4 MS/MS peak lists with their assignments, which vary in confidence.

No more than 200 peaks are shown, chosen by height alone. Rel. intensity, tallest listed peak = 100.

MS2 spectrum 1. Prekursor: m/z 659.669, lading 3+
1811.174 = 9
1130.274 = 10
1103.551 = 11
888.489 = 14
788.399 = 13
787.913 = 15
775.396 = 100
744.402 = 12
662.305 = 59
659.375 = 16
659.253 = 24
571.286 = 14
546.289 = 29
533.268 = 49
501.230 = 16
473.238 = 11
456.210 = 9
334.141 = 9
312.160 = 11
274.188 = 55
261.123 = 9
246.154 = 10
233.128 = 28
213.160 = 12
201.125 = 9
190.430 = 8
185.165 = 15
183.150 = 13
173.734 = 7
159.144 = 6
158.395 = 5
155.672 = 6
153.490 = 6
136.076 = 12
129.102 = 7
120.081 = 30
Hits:
1) GTENVPYLNTLLEGSDVR 0.90
Explained intensity: 53%
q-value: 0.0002
Source protein: Uncharacterized protein LOC113496321 (LOC113496321, A0A7E5VSG0)
Protein positions: 182-199
Residues whose order the peaks leave open: G1-V5, P6-T10, G14-D16, V17-R18
Assignments:
- 775.40: y7
- 662.31: y6
- 274.19: y2
- 533.27: y5
- 233.13: int(PY-CO)
- 501.23: b5
- 888.49: y8
- 136.08: imm. Y
- 473.24: a5
- 261.12: int(PY)

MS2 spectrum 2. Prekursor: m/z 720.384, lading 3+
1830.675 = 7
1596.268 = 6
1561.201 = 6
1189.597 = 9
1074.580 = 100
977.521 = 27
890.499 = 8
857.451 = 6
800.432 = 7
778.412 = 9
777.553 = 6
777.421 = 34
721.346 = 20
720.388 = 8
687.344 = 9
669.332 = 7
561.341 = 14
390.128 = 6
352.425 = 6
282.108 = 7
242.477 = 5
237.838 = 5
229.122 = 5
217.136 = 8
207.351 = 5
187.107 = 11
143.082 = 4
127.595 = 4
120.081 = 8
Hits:
1) MLGSGVAAIAVDPSLTDTAITR 0.90
Explained intensity: 66%
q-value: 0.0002
Residues whose order the peaks leave open: M1-A8, A10-V11, T16-D17, T18-R22
Assignments:
- 1074.58: y10
- 777.42: y7
- 977.52: y9
- 561.34: y5
- 687.34: b8
- 1189.60: y11
- 217.14: a2
- 890.50: y8
- 720.39: precursor^3
- 669.33: b8-H2O
- 800.43: b9
- 143.08: int(AA)

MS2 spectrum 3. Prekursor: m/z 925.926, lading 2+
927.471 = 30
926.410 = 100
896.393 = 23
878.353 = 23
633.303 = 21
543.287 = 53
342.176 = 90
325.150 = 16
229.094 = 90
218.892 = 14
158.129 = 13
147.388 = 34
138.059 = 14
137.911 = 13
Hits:
1) NNLMLM[Oxidation]DTVEMPANNK 0.40
2) NNLMLMDTVEM[Oxidation]PANNK 0.15
3) NNLM[Oxidation]LMDTVEMPANNK 0.05
These differ only in where the modification sits.
Assignments (top candidate):
- 229.09: b2
- 342.18: b3
- 543.29: y5
- 325.15: b3-NH3

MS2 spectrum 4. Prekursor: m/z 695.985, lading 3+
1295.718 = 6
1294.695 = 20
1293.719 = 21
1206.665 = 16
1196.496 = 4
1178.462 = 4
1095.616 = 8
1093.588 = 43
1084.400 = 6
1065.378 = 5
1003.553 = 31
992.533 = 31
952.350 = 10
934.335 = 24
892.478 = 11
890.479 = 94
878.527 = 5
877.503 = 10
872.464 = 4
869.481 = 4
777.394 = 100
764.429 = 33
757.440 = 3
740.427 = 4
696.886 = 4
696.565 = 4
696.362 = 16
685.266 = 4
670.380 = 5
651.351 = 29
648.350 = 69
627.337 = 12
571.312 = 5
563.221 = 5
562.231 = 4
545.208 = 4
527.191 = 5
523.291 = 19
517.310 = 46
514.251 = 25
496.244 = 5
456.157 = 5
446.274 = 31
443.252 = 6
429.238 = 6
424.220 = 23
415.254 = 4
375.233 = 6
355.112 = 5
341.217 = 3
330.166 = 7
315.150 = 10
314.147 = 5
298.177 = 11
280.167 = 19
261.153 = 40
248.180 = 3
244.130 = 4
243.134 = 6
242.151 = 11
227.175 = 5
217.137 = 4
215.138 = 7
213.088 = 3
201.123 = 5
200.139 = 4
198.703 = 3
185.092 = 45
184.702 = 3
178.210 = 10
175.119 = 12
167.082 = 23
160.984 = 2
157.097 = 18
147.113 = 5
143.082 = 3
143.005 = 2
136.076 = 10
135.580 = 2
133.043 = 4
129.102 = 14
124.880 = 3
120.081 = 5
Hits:
1) ETC[Carbamidomethyl]TAC[Carbamidomethyl]AGTMILEMAALSR 0.99
Explained intensity: 41%
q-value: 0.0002
Residues whose order the peaks leave open: E1-T9, L17-S18
Assignments:
- 777.39: y7
- 890.48: y8
- 648.35: y6
- 517.31: y5
- 1003.55: y9
- 446.27: y4
- 934.34: b9-H2O
- 175.12: y1
- 952.35: b9
- 215.14: int(LE-CO)
- 375.23: y3
- 243.13: int(LE)
- 1065.38: b10-H2O
- 227.18: int(IL)
- 201.12: int(LS)
- 133.04: imm. C(cam)
- 1178.46: b11-H2O
- 545.21: b5-H2O
- 872.46: y8-H2O
- 213.09: b2-H2O
- 143.08: int(AA)

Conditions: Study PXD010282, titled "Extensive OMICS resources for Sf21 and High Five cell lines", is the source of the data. Organisms in this study: Spodoptera frugiperda and Trichoplusia ni. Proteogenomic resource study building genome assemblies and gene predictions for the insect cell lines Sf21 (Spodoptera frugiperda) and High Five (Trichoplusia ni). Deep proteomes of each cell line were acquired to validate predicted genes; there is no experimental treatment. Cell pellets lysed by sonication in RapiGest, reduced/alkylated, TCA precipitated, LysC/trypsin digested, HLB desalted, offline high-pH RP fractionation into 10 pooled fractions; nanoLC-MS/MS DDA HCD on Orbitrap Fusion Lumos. The digest was prepared with trypsin. Fragment m/z values are singly charged equivalents where a charge could be assigned, and as recorded otherwise.